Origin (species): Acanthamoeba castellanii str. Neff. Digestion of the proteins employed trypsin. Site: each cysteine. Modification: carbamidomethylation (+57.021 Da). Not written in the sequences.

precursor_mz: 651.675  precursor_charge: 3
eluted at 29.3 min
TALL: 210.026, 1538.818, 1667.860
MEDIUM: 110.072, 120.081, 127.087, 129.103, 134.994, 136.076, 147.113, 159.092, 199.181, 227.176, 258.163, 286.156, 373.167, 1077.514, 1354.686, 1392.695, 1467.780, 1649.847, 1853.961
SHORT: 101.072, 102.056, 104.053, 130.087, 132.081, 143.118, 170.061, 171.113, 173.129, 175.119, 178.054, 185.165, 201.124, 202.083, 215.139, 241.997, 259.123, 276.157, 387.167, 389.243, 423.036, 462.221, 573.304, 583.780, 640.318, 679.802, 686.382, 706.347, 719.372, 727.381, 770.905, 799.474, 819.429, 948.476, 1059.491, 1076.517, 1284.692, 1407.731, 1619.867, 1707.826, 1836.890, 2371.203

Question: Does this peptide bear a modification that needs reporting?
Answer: Negative.

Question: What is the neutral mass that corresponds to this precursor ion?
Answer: Result 1952.003 Da; calc: (m/z − 1.00728) × 3.

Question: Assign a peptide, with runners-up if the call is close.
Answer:
1. VWEALSDDERHLLLEK - 0.99

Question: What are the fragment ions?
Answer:
  102.056 imm E
  110.072 imm H
  129.103 y1-H2O+
  130.087 y1-NH3+
  147.113 y1+
  159.092 imm W
  173.129 int(LS-CO)
  199.181 int(LL-CO)
  201.124 int(LS)
  227.176 int(LL)
  258.163 a2+
  276.157 y2+
  286.156 b2+
  387.167 int(WEA)
  389.243 y3+
  1354.686 y11+
  1467.780 y12+
  1538.818 y13+
  1649.847 y14-H2O+
  1667.860 y14+
  1836.890 y15-NH3+
  1853.961 y15+

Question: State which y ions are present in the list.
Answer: y1, y2, y3, y11, y12, y13, y14 and y15.